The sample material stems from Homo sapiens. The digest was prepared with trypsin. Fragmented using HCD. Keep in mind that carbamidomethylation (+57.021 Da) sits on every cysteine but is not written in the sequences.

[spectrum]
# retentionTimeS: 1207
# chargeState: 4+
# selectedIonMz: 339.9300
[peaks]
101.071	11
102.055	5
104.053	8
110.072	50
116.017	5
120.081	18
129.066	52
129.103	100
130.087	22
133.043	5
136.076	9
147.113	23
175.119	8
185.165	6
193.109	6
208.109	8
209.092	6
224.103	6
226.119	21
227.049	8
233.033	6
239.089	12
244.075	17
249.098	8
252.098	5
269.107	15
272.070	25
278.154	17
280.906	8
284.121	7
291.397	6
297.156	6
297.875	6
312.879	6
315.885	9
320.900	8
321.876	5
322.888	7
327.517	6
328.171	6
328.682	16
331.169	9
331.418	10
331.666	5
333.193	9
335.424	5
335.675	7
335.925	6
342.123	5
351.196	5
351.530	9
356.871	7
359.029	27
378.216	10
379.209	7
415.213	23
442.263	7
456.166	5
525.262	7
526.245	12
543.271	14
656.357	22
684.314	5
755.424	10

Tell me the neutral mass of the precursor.
M = (m/z − 1.00728) × 4 = 1355.691 Da.

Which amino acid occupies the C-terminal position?
It is lysine (K).

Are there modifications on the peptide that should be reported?
No modification to report.

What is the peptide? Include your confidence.
QCANKVLQHMK
Assignment confidence: 90%

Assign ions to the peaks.
y1 +K 147.113, y2 +M 278.154, y3 +H 415.213, y3++ 208.109, y4 +Q 543.271, y5 +L 656.357, y5++ 328.682, y6 +V 755.424, y6++ 378.216, y7++ +K 442.263, y8+++ +N 333.193, y9+++ +A 356.871, y1-H2O 129.103, y1-NH3 130.087, y4-H2O 525.262, y4-NH3 526.245, b2-NH3 272.070, b3-H2O 342.123, b4-H2O 456.166, b6-NH3 684.314, a1 101.071, precursor-H2O++++ 335.424, int. HM 269.107, int. LQH 379.209, M immonium 104.053, H immonium 110.072, C(cam) immonium 133.043, precursor-H2O++++ iso1 335.675, precursor-H2O++++ iso2 335.925

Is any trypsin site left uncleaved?
1 left uncut: after K5.